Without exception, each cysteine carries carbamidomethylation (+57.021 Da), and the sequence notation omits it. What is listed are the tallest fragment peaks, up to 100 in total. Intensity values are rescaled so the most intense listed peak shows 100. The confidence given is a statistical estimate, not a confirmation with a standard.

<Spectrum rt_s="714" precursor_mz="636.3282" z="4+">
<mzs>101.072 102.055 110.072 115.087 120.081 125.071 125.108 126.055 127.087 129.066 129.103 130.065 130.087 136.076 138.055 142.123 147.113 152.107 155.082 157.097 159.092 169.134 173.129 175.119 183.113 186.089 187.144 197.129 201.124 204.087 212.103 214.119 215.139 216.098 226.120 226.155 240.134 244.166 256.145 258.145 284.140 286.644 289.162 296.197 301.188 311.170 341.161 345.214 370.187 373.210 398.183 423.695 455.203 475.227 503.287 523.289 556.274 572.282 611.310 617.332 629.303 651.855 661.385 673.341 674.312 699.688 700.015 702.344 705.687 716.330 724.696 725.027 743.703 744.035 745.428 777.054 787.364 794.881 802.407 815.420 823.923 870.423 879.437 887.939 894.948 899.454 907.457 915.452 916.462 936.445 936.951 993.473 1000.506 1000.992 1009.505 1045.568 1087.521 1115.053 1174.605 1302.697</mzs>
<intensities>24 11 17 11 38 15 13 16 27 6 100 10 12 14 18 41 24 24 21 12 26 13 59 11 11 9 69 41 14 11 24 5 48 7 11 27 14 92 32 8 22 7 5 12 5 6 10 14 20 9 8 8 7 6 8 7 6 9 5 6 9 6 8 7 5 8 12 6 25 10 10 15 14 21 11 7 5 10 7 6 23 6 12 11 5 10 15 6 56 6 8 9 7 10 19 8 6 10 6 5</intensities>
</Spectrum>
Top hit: LTVGGPWGQSQEKEKGDKNSATPK - high
Modified residues: none | Chemical formula: C109H176N32O38 | Bonds covered: 16 of 23 | Measured neutral mass: 2541.284 Da
Peak identities: 101.072 immonium Q, 102.055 immonium E, 127.087 GP-CO internal, 129.103 y1-H2O, 130.087 y1-NH3, 147.113 y1, 155.082 GP internal, 157.097 VG internal, 159.092 immonium W, 173.129 TV-CO internal, 183.113 TV-H2O internal, 186.089 GQ internal, 187.144 a2, 197.129 b2-H2O, 201.124 TV internal, 212.103 GGP internal, 214.119 VGG internal, 215.139 b2, 216.098 QS internal, 226.155 y2-H2O, 240.134 EK-H2O internal, 244.166 y2, 256.145 PW-CO internal, 258.145 EK internal, 284.140 PW internal, 296.197 b3-H2O, 311.170 VGGP internal, 341.161 GPW internal, 345.214 y3, 373.210 y7++, 398.183 GGPW internal, 503.287 y5, 523.289 y10++, 611.310 y17+++, 617.332 y6, 651.855 y12++, 673.341 y18+++, 705.687 y19+++, 724.696 y20+++, 725.027 y20+++ iso1, 743.703 y21+++, 744.035 y21+++ iso1, 745.428 y7, 815.420 y15-NH3++, 823.923 y15++, 879.437 b9-NH3, 899.454 b17++, 907.457 y17-H2O++, 916.462 y17++, 1000.506 y18-H2O++, 1000.992 y18-NH3++, 1009.505 y18++, 1045.568 y10, 1115.053 y21++, 1174.605 y11, 1302.697 y12

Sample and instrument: The sample was obtained from Homo sapiens. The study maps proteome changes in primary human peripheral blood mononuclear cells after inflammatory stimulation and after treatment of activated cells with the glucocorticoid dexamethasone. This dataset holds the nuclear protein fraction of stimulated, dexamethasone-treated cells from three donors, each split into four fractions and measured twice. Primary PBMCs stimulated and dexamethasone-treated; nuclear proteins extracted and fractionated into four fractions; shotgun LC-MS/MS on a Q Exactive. Conditions of this sample: material: peripheral blood mononuclear cells; treatment: inflammatory stimulation plus dexamethasone; extract: nuclear proteins; method: Q Exactive LC-MS/MS. Cleavage enzyme: trypsin. Peptides were fragmented with HCD.